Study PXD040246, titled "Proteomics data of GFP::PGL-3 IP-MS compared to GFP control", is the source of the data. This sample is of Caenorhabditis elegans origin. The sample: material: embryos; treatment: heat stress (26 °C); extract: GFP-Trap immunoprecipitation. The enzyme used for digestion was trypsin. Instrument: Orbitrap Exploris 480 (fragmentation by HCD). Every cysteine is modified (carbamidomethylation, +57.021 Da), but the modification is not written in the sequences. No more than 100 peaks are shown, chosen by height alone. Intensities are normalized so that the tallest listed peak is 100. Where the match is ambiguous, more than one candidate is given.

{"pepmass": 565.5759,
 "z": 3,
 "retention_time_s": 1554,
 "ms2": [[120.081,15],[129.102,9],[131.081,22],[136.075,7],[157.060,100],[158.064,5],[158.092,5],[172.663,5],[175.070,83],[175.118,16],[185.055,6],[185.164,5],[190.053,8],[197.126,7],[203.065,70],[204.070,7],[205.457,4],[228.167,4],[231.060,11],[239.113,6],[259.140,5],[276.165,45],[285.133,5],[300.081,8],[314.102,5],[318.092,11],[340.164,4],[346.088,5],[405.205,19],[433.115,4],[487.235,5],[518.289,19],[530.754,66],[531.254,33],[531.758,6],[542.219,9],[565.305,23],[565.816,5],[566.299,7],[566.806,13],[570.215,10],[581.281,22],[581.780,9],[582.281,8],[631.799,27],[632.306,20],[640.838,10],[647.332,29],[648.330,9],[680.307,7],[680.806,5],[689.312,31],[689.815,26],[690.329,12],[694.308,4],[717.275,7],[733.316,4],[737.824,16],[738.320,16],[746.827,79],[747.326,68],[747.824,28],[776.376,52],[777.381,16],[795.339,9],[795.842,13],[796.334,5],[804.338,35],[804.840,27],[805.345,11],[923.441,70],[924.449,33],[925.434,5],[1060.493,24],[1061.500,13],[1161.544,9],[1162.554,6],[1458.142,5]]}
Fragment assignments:
175.12 → y1 +R
276.17 → y2 +T
405.21 → y3 +E
518.29 → y4 +I
647.33 → y5 +E
776.38 → y6 +E
923.44 → y7 +F
1060.49 → y8 +H
530.75 → y8++
1161.54 → y9 +T
581.28 → y9++
631.80 → y10++ +T
689.31 → y11++ +D
746.83 → y12++ +D
804.34 → y13++ +D
203.07 → b2 +SD
318.09 → b3 +D
433.12 → b4 +D
158.09 → y1-NH3
259.14 → y2-NH3
680.31 → y11-H2O++
737.82 → y12-H2O++
795.34 → y13-H2O++
185.06 → b2-H2O
300.08 → b3-H2O
175.07 → a2
231.06 → internal DD
239.11 → internal TH
285.13 → internal HF
346.09 → internal DDD
120.08 → imm F
204.07 → b2 isotope
531.25 → y8++ isotope
531.76 → y8++ 2nd isotope
581.78 → y9++ isotope
582.28 → y9++ 2nd isotope
632.31 → y10++ isotope
648.33 → y5 isotope
680.81 → y11-H2O++ isotope
689.82 → y11++ isotope
738.32 → y12-H2O++ isotope
747.33 → y12++ isotope
747.82 → y12++ 2nd isotope
777.38 → y6 isotope
795.84 → y13-H2O++ isotope
804.84 → y13++ isotope
805.35 → y13++ 2nd isotope
924.45 → y7 isotope
1061.50 → y8 isotope
1162.55 → y9 isotope
Call: SDDDTTHFEEIETR
Probability correct: 99%
Also possible: none
Modified residues: none; Mass error: -0.5 ppm; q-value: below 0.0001; Organism: Caenorhabditis elegans; Order not fixed by the main ion series: none